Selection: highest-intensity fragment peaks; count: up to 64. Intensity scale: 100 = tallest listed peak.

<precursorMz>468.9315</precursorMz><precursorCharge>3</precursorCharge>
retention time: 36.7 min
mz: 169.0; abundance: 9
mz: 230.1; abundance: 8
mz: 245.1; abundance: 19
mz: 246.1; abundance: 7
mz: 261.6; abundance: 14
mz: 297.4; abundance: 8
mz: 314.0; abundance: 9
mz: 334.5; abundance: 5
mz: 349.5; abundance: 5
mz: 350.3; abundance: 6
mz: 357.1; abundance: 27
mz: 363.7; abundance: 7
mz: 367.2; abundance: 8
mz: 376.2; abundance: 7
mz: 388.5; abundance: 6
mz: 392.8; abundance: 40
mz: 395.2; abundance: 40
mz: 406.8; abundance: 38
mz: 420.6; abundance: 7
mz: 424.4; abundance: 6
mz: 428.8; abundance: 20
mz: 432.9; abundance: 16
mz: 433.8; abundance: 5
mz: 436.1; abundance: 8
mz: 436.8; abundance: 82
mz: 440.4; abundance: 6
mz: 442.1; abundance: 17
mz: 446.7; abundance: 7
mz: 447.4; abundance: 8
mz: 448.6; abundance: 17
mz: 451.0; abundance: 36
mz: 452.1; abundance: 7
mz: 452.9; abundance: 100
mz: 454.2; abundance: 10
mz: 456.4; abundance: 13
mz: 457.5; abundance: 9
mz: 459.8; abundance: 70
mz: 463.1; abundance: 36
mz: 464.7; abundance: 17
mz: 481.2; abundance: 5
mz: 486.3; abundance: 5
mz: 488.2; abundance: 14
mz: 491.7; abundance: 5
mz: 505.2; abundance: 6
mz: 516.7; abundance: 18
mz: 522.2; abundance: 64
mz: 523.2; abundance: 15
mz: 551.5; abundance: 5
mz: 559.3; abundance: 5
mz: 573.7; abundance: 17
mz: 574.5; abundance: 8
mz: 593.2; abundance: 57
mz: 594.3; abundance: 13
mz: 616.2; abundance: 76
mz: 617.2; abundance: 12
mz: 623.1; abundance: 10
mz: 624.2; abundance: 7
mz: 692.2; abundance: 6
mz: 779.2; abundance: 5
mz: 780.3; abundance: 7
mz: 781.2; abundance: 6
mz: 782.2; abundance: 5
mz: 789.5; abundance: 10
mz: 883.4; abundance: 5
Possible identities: {"[+229.1629]-EEQPVAPHLR": "confident"}
Mods: a TMT 6/10/11-plex tag on the N-terminus; Mass error: +0.2 ppm; Intensity explained: 37%; Bonds covered: 6 of 9; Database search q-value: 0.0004; Source protein: Kelch domain-containing protein 9 (Klhdc9, Q3USL1); Location: 230-239; Precursor neutral mass: 1403.773 Da; Order not shown by the fragments: E1-E2, P7-H8, L9-R10
Peak identities:
  616.2 b3
  522.2 y4
  593.2 y5
  395.2 y7(2+)
  406.8 b5(2+)
  463.1 precursor-18(3+)
  442.1 b6(2+)
  523.2 y4 M+1
  261.6 y4(2+)
  488.2 b2
  594.3 y5 M+1
  617.2 b3 M+1
  789.5 y7
  505.2 y4-17
  692.2 y6
  559.3 b8(2+)
  883.4 b6

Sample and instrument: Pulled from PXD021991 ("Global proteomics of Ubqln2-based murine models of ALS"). The study's record names Homo sapiens and Mus musculus. Experimental condition: material: hippocampus; tmt channels: Ubqln2 knockout and wild type littermates mixed; method: TMT10-plex SPS-MS3, Orbitrap Fusion; fraction: 5. Cleavage enzyme: trypsin. For these spectra the fragmentation method was CID. Fragment tolerance: 0.5 m/z.